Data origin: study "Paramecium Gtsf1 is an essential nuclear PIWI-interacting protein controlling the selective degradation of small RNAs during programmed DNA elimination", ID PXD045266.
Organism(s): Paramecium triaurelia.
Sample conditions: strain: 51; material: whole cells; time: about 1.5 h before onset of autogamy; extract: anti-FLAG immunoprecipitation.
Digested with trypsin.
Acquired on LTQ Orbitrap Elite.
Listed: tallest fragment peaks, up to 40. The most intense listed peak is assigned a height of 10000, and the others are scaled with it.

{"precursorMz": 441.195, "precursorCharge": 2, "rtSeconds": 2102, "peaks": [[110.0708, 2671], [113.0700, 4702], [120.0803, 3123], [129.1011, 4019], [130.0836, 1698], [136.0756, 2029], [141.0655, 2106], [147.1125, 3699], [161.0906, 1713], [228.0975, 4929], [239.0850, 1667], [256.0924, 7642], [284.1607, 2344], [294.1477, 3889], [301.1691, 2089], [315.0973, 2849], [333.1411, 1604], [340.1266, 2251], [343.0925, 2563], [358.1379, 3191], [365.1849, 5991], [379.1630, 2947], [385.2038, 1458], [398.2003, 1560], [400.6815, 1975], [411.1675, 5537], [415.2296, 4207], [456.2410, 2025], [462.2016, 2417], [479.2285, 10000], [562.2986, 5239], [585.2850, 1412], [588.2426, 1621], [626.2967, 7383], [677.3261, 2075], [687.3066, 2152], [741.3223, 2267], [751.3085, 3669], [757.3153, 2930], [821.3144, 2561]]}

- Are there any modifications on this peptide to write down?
  Yes; an acetaldehyde adduct on the N-terminus and oxidation on M6.

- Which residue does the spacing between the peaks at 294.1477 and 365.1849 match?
  Delta = 71.0372; match: alanine (A) (residue mass 71.0371).

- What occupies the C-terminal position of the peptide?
  K, that is, lysine.

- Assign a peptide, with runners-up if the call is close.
  [Delta:H(2)C(2)]-NDFNAM[Oxidation]K
Chance of being right: 90%
Runners-up: none found

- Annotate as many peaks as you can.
  147.1125 → y(1)
294.1477 → y(2)
365.1849 → y(3)
479.2285 → y(4)
626.2967 → y(5)
741.3223 → y(6)
141.0655 → b(1)
256.0924 → b(2)
588.2426 → b(5)
129.1011 → y(1)-H2O
415.2296 → y(4)-CH4SO
462.2016 → y(4)-NH3
562.2986 → y(5)-CH4SO
677.3261 → y(6)-CH4SO
113.0700 → a(1)
228.0975 → a(2)
120.0803 → imm F

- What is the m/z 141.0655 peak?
  The ion b(1) accounts for m/z 141.0655: the first residue (N), charge 1+.

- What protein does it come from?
  Uncharacterized protein (POCTA_138.1.T0710179, A0A8S1VPL6, Paramecium octaurelia), residues 286 to 292; number of other genes with the same peptide: 4.

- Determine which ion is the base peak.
  The signal at m/z 479.2285 is annotated y(4): the last 4 residues (NAMK), charge 1+.

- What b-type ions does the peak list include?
  b1, b2 and b5.